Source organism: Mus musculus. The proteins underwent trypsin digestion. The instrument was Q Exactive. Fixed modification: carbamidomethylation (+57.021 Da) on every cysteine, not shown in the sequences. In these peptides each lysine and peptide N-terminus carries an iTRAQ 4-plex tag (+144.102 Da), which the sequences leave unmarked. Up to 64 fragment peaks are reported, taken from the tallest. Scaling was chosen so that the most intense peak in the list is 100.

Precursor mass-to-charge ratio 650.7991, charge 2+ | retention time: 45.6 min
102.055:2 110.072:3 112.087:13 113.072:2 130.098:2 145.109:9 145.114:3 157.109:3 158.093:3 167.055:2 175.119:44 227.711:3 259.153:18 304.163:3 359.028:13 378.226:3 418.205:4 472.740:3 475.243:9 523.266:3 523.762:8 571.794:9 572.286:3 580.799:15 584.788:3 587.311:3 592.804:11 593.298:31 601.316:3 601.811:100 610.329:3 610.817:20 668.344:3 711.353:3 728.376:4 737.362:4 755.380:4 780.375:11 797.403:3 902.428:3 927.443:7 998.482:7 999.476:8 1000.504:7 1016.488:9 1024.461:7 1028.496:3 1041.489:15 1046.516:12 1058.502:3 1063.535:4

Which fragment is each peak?
  175.119 y1 +R
  304.163 y2 +E
  418.205 y3 +N
  728.376 y6 +GPR
  259.153 b1 +N
  157.109 y1-H2O
  158.093 y1-NH3
  711.353 y6-NH3
  797.403 y7-H3PO4
  472.740 y8-H3PO4^2+
  475.243 b3-H3PO4
  1028.496 b8-H3PO4
  378.226 a2
  601.811 p-H3PO4^2+
  102.055 imm E
  112.087 imm R-NH3
  145.109 intact tag

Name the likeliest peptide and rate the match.
1. NFS[+79.9663]GPRNER [near certain, 99%]

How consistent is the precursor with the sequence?
m/z (calc) = 650.7994; error = -0.5 ppm.

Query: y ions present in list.
y1, y2, y3 and y6.